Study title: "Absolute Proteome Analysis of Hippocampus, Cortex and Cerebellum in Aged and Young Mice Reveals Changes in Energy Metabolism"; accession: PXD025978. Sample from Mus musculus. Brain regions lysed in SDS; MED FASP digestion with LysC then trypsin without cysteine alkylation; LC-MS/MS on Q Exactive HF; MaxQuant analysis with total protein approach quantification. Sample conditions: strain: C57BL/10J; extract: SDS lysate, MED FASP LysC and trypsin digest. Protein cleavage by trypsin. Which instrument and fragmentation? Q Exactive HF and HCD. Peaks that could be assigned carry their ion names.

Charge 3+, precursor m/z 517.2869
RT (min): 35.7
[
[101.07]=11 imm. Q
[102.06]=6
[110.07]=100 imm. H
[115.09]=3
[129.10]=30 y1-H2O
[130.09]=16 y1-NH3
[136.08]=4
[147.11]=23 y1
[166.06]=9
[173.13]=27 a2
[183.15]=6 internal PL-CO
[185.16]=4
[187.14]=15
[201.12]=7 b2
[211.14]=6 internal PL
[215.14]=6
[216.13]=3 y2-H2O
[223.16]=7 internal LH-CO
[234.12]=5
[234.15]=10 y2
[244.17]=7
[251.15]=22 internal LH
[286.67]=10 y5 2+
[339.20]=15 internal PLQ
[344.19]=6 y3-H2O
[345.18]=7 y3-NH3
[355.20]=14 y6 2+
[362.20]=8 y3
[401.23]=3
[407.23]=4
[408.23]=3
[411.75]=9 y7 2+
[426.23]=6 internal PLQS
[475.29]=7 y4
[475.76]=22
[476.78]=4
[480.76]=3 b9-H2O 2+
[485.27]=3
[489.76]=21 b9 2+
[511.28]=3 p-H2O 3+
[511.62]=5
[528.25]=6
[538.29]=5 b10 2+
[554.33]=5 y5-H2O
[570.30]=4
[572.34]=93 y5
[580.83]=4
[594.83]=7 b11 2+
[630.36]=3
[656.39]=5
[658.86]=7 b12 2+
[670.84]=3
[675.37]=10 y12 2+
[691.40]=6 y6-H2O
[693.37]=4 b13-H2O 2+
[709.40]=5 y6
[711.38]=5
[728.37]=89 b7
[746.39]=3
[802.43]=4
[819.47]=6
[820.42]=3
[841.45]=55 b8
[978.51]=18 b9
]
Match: SLGRAQDLHPLQSK
Certainty: high, 99%
Modified residues: none | Monoisotopic mass: 1548.8372 Da | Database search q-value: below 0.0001 | Taxon: Mus musculus | Neutral mass: 1548.839 Da | Residues the ladder does not order: S1-L2, G3-D7